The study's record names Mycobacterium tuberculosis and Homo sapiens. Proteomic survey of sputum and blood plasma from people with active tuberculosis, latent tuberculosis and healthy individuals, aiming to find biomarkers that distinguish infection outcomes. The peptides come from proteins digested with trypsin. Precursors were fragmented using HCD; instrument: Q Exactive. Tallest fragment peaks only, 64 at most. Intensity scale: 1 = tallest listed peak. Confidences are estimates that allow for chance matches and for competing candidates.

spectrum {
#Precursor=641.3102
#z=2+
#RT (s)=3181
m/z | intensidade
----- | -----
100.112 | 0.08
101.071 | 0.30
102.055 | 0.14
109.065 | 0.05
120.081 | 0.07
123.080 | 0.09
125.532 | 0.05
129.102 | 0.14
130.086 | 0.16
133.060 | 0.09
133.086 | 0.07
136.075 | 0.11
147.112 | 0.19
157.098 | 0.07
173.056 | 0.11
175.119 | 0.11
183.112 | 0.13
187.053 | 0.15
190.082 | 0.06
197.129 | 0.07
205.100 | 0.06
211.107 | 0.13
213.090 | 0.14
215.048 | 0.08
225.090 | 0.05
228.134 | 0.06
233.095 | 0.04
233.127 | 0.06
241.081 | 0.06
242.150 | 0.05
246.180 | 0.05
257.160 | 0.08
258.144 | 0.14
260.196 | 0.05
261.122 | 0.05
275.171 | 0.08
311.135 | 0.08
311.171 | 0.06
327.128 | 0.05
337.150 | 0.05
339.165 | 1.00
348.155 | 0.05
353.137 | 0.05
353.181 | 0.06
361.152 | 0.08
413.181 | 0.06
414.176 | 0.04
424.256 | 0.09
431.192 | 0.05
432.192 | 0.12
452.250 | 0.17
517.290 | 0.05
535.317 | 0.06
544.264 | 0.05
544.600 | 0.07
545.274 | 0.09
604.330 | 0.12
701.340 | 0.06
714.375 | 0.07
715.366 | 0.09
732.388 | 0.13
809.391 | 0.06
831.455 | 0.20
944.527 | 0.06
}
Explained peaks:
  101.071 immonium Q
  133.060 y(1)
  136.075 immonium Y
  173.056 y(2)-NH3
  190.082 y(2)
  205.100 a(2)
  233.095 b(2)
  361.152 b(3)
  414.176 b(4)-H2O
  432.192 b(4)
  545.274 b(5)
Candidate: TMQALPYSTVGN
Chance of being right: 85%
Not ruled out: something else, 15%
Mods: none | Calculated mass: 1280.6071 Da | Protein match: Complement C3 (C3, P01024) | Position in protein: 440-451 | Taxon: Homo sapiens